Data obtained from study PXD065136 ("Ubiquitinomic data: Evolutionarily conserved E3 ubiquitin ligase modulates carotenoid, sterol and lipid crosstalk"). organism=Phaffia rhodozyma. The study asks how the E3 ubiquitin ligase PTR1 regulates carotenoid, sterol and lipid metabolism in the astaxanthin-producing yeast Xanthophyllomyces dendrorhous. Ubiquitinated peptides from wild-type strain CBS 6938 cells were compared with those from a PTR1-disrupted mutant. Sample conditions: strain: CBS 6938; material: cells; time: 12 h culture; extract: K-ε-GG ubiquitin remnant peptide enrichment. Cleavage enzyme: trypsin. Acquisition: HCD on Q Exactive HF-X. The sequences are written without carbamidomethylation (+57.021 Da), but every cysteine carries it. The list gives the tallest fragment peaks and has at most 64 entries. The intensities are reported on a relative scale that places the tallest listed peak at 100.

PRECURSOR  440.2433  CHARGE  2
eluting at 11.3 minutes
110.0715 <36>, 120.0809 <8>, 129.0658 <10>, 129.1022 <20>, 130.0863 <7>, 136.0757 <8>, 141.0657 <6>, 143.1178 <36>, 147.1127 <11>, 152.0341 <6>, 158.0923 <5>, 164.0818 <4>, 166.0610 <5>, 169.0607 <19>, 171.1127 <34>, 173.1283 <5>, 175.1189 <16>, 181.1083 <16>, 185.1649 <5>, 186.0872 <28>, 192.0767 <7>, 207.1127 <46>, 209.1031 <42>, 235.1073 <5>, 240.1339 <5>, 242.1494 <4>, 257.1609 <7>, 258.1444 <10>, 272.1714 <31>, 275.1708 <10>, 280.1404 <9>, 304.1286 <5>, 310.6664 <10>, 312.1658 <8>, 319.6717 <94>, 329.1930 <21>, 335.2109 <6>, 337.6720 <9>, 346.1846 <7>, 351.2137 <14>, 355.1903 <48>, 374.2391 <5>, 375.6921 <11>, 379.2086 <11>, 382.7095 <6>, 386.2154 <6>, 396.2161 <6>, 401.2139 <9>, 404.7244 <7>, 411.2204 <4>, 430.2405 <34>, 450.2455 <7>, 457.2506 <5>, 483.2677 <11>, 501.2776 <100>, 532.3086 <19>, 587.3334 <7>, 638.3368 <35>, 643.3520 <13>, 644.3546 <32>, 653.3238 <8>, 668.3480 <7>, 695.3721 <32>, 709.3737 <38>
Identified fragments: 501.2776: y(5), 319.6717: y(6)++, 355.1903: y(7)++, 207.1127: y(4)-NH3++, 209.1031: AH internal, 709.3737: y(7), 143.1178: a(2), 110.0715: H immonium, 638.3368: y(6), 171.1127: b(2), 430.2405: y(4), 329.1930: y(3), 175.1189: y(1), 181.1083: AH-CO internal, 351.2137: a(4), 379.2086: b(4), 483.2677: y(5)-H2O, 310.6664: y(6)-H2O++, 280.1404: AHA internal, 312.1658: y(3)-NH3, 450.2455: b(5), 404.7244: y(8)++, 346.1846: y(7)-H2O++, 158.0923: y(1)-NH3, 242.1494: b(3)
Candidate sequences: {"AVAHATPGR": "99%"}
Modified residues: none; Calculated monoisotopic mass: 878.4722 Da; Mass error: -0.2 ppm; Matched intensity: 63%; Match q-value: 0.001; Source protein: 40s ribosomal protein s16 (A0A0F7SWQ1); Organism: Phaffia rhodozyma; Precursor neutral mass: 878.472 Da; Specificity: one end was not made by the enzyme; Order not shown by the fragments: P7-G8